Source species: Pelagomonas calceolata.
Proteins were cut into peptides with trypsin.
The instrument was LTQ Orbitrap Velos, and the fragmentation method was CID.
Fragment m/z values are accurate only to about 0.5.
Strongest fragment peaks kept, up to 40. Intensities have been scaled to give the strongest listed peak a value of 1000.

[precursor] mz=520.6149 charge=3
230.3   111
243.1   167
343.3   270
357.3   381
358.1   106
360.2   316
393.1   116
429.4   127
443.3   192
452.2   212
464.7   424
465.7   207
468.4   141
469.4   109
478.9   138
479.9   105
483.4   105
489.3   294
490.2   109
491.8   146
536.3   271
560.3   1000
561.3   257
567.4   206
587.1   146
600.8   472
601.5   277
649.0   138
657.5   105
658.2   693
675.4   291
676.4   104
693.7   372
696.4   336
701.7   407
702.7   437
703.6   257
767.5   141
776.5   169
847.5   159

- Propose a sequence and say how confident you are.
  - (tmt)-VRVEATDAENAR: 0.99

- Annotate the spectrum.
  b2++ 243.1, y3-NH3 343.3, b4++ 357.3, y3 360.2, b6++ 443.3, b2-NH3 468.4, y4 489.3, y4 iso1 490.2, b7-H2O++ 491.8, b8++ 536.3, y5 560.3, y5 iso1 561.3, b3-NH3 567.4, b9++ 600.8, b10-H2O++ 649.0, b10++ 658.2, y6 675.4, y6 iso1 676.4, b11++ 693.7, b4-NH3 696.4, b5-NH3 767.5, y7 776.5, y8 847.5

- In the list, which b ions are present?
  b2, b4, b6, b8, b9, b10 and b11.

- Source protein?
  Spindle assembly abnormal protein 6 N-terminal domain-containing protein (PECAL_5P08190, A0A8J2SPA7), residues 304 to 315.

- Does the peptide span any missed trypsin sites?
  Total missed: 1 (after R2).

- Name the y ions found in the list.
  y3, y4, y5, y6, y7 and y8.